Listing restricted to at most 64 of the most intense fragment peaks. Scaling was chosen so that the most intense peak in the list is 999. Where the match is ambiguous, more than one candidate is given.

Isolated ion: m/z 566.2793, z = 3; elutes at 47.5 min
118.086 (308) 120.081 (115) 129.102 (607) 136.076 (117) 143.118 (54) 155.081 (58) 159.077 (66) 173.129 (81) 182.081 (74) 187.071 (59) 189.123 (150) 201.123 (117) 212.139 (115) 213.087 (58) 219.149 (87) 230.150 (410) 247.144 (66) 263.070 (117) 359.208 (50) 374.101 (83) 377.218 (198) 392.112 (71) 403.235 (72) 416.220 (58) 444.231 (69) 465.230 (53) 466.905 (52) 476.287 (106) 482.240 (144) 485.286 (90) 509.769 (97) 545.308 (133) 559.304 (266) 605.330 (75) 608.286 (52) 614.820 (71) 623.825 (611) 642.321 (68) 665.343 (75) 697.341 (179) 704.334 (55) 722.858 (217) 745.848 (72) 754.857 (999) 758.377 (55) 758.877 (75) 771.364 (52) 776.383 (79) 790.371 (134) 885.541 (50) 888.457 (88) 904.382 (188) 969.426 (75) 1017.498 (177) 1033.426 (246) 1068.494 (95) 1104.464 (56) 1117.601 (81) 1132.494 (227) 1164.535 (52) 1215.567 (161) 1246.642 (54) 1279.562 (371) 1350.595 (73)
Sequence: TKFVEGAREVEM(ox)DAV
Confidence: secure
Also possible: none
Chemical formula: C72H117N19O26S | Mass error: +1.3 ppm | Intensity explained: 51% | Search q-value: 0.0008
Peak annotations: y1 = 118.09; F immonium = 120.08; int. EG-CO = 159.08; int. EG = 187.07; y2 = 189.12; b2-H2O = 212.14; int. FV-CO = 219.15; b2 = 230.15; int. FV = 247.14; int. M(ox)D = 263.07; b3-H2O = 359.21; int. EM(ox)D-H2O = 374.10; b3 = 377.22; int. EM(ox)D = 392.11; b4 = 476.29; b9 2+ = 509.77; b10 2+ = 559.30; b5 = 605.33; b11-H2O 2+ = 614.82; b11 2+ = 623.83; b12 2+ = 697.34; b13-H2O 2+ = 745.85; b13 2+ = 754.86; b14 2+ = 790.37; b10 = 1117.60; b11 = 1246.64

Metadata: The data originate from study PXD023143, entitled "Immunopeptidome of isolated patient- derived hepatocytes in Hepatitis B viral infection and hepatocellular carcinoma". Sample from Homo sapiens. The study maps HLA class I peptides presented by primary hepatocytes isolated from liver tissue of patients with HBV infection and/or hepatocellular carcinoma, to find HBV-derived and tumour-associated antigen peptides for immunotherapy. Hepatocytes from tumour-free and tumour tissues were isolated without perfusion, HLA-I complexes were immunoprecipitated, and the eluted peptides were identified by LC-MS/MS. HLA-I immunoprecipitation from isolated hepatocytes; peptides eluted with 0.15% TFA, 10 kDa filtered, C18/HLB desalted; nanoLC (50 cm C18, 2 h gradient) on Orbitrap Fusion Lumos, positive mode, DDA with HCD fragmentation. Conditions of this sample: extract: HLA-I bound peptides (immunoprecipitation). These are peptides measured without any protease digest. Run on Orbitrap Fusion Lumos, fragmented with HCD.